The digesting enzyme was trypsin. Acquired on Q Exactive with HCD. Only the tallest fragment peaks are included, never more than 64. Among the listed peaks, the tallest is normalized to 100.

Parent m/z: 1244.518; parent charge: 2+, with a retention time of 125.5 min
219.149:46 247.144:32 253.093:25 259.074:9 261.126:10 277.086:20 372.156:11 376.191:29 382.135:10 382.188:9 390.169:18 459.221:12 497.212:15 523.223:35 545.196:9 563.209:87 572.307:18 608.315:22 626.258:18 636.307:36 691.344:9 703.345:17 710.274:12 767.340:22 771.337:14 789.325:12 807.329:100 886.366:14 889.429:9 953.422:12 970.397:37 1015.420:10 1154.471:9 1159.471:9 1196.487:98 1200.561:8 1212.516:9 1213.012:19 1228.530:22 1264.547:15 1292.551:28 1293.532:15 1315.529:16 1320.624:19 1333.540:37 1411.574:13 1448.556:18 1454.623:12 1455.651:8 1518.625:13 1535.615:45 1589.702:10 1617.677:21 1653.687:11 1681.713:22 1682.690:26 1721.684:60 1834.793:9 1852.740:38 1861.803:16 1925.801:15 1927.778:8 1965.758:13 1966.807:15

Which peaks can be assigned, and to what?
563.209 -> y4+, 710.274 -> y5+ +F, 807.329 -> y6+ +P, 970.397 -> y7+ +Y, 1196.487 -> y9+ +PE, 1333.540 -> y10+ +H, 1448.556 -> y11+ +D, 1535.615 -> y12+ +S, 1721.684 -> y13+ +W, 1852.740 -> y14+ +M, 247.144 -> b2+ +FV, 376.191 -> b3+ +E, 523.223 -> b4+ +M[Oxidation], 636.307 -> b5+ +L, 767.340 -> b6+ +M, 953.422 -> b7+ +W, 1292.551 -> b10+ +SDH, 1518.625 -> b12+ +PE, 1681.713 -> b13+ +Y, 1925.801 -> b15+ +PF, 545.196 -> y4-H2O+, 789.325 -> y6-H2O+, 1315.529 -> y10-H2O+, 459.221 -> b4-CH4SO+, 572.307 -> b5-CH4SO+, 703.345 -> b6-CH4SO+, 889.429 -> b7-CH4SO+, 219.149 -> a2+, 1264.547 -> a10+, 1212.516 -> precursor-CH4SO++, 253.093 -> internal DH, 259.074 -> internal EM[Oxidation]-H2O, 261.126 -> internal M[Oxidation]L, 277.086 -> internal EM[Oxidation], 372.156 -> internal EM[Oxidation]L-H2O, 382.135 -> internal HDE, 382.188 -> internal PFH, 390.169 -> internal EM[Oxidation]L, 497.212 -> internal PFHD, 626.258 -> internal PFHDE, 1213.012 -> precursor-CH4SO++ isotope

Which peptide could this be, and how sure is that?
FVEM[Oxidation]LMWSDHPEYPFHDEY
Reliability: firm, 99%

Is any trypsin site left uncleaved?
No, none.

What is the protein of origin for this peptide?
Aldo-keto reductase family 1 member D1 (Akr1d1, P31210), residues 308 to 326.

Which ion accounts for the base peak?
m/z: 807.329 | Ion: y6+ | Description: the last 6 residues (PFHDEY), charge 1+